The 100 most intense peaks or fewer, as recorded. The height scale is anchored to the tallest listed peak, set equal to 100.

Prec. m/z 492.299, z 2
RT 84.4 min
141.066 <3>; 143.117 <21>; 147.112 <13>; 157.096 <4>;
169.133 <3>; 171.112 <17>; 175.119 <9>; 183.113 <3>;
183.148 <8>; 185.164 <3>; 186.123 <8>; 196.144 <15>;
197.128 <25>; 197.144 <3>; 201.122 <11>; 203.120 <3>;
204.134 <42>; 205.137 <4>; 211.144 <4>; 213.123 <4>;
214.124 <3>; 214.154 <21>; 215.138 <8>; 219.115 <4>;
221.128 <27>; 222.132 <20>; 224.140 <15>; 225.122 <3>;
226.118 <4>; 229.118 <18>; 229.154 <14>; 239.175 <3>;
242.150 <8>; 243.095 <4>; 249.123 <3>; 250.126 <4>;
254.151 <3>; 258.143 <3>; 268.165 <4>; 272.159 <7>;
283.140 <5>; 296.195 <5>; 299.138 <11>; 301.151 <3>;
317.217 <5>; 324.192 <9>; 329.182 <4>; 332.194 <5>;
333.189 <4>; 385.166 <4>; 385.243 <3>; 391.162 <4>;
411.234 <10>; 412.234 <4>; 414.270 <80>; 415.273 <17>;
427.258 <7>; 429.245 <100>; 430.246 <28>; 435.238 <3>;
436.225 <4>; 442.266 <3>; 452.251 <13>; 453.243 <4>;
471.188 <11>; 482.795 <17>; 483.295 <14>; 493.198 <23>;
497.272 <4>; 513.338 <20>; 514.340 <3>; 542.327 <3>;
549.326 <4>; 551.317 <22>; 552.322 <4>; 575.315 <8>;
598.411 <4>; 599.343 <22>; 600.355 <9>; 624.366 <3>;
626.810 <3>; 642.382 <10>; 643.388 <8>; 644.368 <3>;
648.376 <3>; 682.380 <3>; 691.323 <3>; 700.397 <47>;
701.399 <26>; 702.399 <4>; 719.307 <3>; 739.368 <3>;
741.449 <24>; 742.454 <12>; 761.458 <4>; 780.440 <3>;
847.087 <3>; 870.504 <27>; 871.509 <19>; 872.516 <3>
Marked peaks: 143.12 (a2) | 147.11 (y1) | 171.11 (b2) | 186.12 (y2-H2O) | 204.13 (y2) | 205.14 (y2 iso1) | 226.12 (internal PGA) | 254.15 (internal GIT-H2O) | 258.14 (y3-NH3) | 268.17 (internal GLP) | 272.16 (internal GIT) | 283.14 (internal PGAG) | 329.18 (internal GITG) | 332.19 (y4) | 385.24 (b4) | 414.27 (a5) | 415.27 (a5 iso1) | 429.25 (y5) | 430.25 (y5 iso1) | 442.27 (b5) | 542.33 (y6) | 599.34 (y7) | 682.38 (y8-H2O) | 700.40 (y8) | 701.40 (y8 iso1) | 702.40 (y8 iso2) | 870.50 (y10) | 871.51 (y10 iso1) | 872.52 (y10 iso2)
Likeliest peptide: IGITGLPGAGK (99%)
Formula: C44H78N12O13 | Monoisotopic mass: 982.5811 Da | Intensity explained: 48% | Backbone bonds with an ion: 9 of 10 | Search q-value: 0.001 | Source protein: Nucleoside-triphosphatase MMINT_12250 (MMINT_12250, R9T773) | Position in protein: 7-17 | Neutral mass: 982.583 Da | Order not fixed by the main ion series: G8-A9

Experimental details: The sample: organism: Methanomassiliicoccus luminyensis; strain: DSM 25720; material: cells; extract: whole cell extract; time: 10 days growth. The digest was prepared with trypsin. Precursors were fragmented using HCD; instrument: Q Exactive.